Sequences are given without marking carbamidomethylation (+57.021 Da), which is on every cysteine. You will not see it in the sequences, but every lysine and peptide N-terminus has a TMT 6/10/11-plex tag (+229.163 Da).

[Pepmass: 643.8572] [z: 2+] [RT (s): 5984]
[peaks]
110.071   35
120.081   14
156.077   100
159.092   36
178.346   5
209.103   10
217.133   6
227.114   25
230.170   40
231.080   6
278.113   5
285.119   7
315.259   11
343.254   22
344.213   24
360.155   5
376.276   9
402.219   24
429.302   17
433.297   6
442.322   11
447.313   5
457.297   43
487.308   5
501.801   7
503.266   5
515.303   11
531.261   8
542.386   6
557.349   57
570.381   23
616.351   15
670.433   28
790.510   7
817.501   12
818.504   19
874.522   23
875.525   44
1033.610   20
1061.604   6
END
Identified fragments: 156.077 y1 | 557.349 b3 | 230.170 cleaved tag | 159.092 W immonium | 110.071 H immonium | 670.433 b4 | 227.114 y2 | 874.522 b6 | 343.254 b1 | 120.081 F immonium | 817.501 b5 | 442.322 b2 | 315.259 a1 | 209.103 y2-H2O
Proposed sequence: LVDLFGWAH (confident)
Monoisotopic mass: 1285.7022 Da | Precursor error: -1.8 ppm | Cleavages seen: 8 of 8 | Source protein: Gamma-adducin (ADD3, Q9UEY8) | Position in protein: 147-155

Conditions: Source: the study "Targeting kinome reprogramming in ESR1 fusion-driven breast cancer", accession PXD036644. The study's record names Homo sapiens and Mus musculus. Sample details: material: patient-derived xenograft tumor; clinical group: ER-positive breast cancer; fraction: 04. The enzyme used for digestion was trypsin. Acquired on LTQ Orbitrap with HCD.